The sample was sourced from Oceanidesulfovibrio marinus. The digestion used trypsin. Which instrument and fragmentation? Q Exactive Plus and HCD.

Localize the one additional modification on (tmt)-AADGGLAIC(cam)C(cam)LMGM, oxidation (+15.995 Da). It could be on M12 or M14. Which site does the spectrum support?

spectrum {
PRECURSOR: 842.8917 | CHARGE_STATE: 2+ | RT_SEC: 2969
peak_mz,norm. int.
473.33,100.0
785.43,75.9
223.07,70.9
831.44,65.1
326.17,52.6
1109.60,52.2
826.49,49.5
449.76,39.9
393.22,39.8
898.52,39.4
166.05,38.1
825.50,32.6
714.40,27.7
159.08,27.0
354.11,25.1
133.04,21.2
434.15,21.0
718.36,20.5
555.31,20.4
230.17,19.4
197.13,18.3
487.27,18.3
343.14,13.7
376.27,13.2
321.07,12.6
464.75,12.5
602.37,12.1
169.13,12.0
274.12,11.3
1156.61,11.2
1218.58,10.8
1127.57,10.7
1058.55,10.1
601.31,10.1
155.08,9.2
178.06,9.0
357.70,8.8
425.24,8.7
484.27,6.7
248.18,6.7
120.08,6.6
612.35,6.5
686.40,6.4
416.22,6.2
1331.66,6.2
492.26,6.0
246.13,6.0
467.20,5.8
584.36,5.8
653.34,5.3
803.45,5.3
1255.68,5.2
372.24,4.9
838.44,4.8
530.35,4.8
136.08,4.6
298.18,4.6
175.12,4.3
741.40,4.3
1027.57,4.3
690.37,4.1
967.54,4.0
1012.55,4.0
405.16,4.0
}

The peptide is (tmt)-AADGGLAIC(cam)C(cam)LMGM(ox), with the modification on M14. M14 accounts for y1 at 166.05 and y2 at 223.07, which M12 cannot do.

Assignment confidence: 99%
Peak identities:
| m/z | ion |
|---|---|
| 133.04 | immonium C(cam) |
| 159.08 | y2-CH4SO |
| 166.05 | y1 |
| 223.07 | y2 |
| 230.17 | intact tag |
| 354.11 | y3 |
| 372.24 | b2 |
| 405.16 | internal C(cam)LM |
| 434.15 | internal IC(cam)C(cam) |
| 467.20 | y4 |
| 487.27 | b3 |
| 601.31 | b5 |
| 686.40 | a6 |
| 714.40 | b6 |
| 785.43 | b7 |
| 898.52 | b8 |
| 1058.55 | b9 |
| 1218.58 | b10 |
| 1331.66 | b11 |